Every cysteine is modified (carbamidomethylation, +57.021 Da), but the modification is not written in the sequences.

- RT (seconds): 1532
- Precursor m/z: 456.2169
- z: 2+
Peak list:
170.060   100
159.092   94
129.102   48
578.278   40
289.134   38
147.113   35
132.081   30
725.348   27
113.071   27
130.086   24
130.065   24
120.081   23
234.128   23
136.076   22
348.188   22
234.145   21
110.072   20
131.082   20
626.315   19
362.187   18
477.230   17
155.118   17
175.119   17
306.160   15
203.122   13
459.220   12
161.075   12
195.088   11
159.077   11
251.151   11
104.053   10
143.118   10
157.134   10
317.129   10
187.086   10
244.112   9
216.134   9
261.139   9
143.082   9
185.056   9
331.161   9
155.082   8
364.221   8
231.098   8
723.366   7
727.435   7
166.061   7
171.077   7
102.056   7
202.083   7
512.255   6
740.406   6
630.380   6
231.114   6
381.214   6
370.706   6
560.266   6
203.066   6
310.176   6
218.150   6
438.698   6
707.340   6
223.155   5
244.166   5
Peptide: WFTENSK
Assignment confidence: 0.99
Chemical formula: C42H58N10O13
Precursor error: +0.8 ppm
Matched intensity: 39%
Protein: Aminopeptidase N (ANPEP, P15144)
Location: 961-967
Species: Homo sapiens
Cleavage: one end was not made by the enzyme
Assignments: imm(E) 102.056, imm(F) 120.081, y1-H2O 129.102, y1-NH3 130.086, y1 147.113, imm(W) 159.092, y2-H2O 216.134, y2 234.145, a2 306.160, y3-NH3 331.161, y3 348.188, y4-H2O 459.220, y4 477.230, y5-H2O 560.266, y5 578.278, y6-H2O 707.340, y6 725.348

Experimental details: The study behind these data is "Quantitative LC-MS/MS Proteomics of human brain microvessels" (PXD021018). Source species: Homo sapiens. Conditions of this sample: material: brain microvessels; extract: tryptic peptides (FASP). Protein digestion was performed with trypsin. The mass spectrometer used was Q Exactive HF, with HCD as the fragmentation method.